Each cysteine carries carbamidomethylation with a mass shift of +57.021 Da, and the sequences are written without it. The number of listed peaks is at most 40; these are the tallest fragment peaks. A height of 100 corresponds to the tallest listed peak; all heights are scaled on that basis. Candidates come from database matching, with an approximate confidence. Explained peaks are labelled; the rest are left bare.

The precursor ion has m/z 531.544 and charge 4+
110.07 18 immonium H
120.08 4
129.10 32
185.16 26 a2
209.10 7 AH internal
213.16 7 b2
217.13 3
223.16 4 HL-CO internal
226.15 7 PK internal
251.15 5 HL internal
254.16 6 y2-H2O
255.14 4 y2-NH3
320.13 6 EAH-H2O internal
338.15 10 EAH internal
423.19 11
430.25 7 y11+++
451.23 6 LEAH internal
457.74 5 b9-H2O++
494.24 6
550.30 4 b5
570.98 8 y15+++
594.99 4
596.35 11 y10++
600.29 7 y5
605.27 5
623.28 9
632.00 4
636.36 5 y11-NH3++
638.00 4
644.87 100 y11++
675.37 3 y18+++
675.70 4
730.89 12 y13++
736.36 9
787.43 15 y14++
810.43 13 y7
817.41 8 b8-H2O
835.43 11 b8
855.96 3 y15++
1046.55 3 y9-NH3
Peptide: VLEAHLGDPKPRPLPACPR, confident, 99%
Mods: only the fixed ones
Formula: C94H155N29O25S
Share of listed intensity explained: 77%
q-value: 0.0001
Protein's organism: Homo sapiens
Precursor neutral mass: 2122.147 Da
Residues whose order the peaks leave open: E3-A4, G7-D8, K10-R12, P13-L14, P15-R19

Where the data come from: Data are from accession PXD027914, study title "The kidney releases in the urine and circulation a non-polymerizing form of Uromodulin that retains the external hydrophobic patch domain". Species: Homo sapiens. Experimental condition: material: urine; method: Orbitrap Exploris 480, FAIMS 3 compensation voltages, 180 min gradient. The digest was prepared with trypsin. Fragmentation type: HCD.